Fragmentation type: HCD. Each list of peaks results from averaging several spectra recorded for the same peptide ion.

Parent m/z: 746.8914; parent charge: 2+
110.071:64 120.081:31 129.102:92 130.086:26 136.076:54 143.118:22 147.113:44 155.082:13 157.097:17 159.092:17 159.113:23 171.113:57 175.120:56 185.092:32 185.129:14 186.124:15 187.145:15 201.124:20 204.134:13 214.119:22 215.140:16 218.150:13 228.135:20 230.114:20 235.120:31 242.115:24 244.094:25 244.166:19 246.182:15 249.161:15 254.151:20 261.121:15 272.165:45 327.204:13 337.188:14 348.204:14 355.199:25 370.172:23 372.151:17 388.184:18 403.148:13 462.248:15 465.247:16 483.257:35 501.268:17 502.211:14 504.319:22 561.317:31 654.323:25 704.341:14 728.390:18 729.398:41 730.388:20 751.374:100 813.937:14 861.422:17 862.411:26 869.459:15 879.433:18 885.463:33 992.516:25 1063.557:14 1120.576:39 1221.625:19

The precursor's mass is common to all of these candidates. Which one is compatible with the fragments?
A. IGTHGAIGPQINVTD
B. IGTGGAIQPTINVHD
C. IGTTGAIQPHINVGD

The answer is C, IGTTGAIQPHINVGD.

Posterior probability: 99%
Peak identities: 654.323 -> y6; 751.374 -> y7; 879.433 -> y8; 992.516 -> y9; 1063.557 -> y10; 1120.576 -> y11; 1221.625 -> y12; 171.113 -> b2; 501.268 -> b6; 861.422 -> y8-H2O; 862.411 -> y8-NH3; 254.151 -> b3-H2O; 355.199 -> b4-H2O; 483.257 -> b6-H2O; 143.118 -> a2; 244.166 -> a3; 230.114 -> int TGA; 327.204 -> int INV; 348.204 -> int PHI; 462.248 -> int PHIN; 561.317 -> int PHINV; 110.071 -> imm H